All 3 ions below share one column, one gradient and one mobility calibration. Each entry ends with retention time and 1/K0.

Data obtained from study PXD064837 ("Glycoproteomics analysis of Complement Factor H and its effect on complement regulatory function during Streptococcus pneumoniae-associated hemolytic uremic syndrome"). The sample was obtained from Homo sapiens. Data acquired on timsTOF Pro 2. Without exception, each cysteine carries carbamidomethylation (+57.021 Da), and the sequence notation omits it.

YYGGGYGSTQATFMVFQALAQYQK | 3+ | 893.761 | 21.1 min | 1.103
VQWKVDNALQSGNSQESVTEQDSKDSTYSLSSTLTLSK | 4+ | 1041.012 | 14.2 min | 1.047
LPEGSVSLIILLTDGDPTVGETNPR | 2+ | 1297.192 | 21.6 min | 1.347